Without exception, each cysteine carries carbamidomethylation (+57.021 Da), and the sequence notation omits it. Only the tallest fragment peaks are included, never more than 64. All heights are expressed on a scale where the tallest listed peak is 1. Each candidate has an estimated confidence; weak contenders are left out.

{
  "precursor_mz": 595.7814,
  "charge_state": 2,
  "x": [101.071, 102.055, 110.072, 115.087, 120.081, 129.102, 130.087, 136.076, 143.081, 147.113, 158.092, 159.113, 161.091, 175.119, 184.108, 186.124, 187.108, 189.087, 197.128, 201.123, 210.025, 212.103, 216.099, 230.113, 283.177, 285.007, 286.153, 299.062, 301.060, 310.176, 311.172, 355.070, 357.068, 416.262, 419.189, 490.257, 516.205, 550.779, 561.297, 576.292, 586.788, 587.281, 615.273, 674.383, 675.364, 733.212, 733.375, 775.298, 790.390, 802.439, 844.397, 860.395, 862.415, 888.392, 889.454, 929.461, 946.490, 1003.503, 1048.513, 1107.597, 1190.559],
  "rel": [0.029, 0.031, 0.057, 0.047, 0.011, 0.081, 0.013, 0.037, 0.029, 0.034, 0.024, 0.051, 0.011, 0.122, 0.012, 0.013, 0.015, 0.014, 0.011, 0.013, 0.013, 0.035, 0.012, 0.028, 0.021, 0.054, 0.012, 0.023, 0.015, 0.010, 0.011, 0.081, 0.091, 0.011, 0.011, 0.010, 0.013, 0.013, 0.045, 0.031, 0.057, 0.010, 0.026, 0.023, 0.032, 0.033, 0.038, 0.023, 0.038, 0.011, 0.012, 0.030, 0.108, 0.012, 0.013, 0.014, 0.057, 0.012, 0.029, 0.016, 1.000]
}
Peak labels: {"y1+ +R": 175.12, "y3+ +IQ": 416.26, "y4+ +C": 576.29, "y5+ +V": 675.36, "y6+ +D": 790.39, "y7+ +R": 946.49, "b4+": 516.21, "b5+ +V": 615.27, "b6+ +C": 775.30, "b7+ +I": 888.39, "y1-NH3+": 158.09, "y2-NH3+": 286.15, "y7-NH3+": 929.46, "a1+": 102.06, "a5+": 587.28, "a7+": 860.40, "precursor+": 1190.56, "Q immonium": 101.07}
ID: (ac)-SDRDVCIQR, probability 0.99
Modifications: acetylation on the N-terminus
Monoisotopic mass: 1189.5510 Da
Intensity explained: 54%
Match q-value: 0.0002
Order not shown by the fragments: S1-D2

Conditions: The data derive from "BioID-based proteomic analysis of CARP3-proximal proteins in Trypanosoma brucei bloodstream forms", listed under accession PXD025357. Sample from Trypanosoma brucei. Recorded for this sample: material: cells; time: bloodstream form. Digestion enzyme: trypsin. Which instrument? Q Exactive. The software merged each recognised isotope cluster into one peak at charge 1.